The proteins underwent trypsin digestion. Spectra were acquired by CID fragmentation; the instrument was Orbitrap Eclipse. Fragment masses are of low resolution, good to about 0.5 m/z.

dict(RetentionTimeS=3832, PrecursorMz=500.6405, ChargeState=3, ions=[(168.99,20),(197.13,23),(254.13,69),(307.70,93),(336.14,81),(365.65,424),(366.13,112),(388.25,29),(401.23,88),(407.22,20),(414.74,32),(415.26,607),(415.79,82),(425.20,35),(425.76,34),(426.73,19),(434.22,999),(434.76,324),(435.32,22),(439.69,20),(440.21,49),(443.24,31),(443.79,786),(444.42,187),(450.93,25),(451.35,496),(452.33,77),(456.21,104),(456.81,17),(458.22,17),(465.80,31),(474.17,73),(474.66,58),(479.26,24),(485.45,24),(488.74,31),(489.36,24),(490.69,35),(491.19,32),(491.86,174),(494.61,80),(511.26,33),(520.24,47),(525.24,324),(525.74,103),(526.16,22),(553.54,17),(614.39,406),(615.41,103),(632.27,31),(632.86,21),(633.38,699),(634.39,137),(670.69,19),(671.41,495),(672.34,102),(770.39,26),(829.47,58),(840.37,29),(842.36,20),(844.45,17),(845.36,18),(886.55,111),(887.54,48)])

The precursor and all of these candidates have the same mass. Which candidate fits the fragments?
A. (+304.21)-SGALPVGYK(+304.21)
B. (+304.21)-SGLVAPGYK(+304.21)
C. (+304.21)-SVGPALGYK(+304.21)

(A)
Match counts for b and y ions: 13 for A, 8 for B and 8 for C.

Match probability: 0.99
Fragment ions: y2^2+ at 307.70; y3^2+ at 336.14; b5^2+ at 365.65; b6^2+ at 415.26; y5^2+ at 434.22; b7^2+ at 443.79; y1 at 451.35; y1 M+1 at 452.33; parent-H2O^3+ at 494.61; b3 at 520.24; b8^2+ at 525.24; y2 at 614.39; b4 at 633.38; b4 M+1 at 634.39; y3 at 671.41; y3 M+1 at 672.34; y4 at 770.39; b6 at 829.47; b7 at 886.55; b7 M+1 at 887.54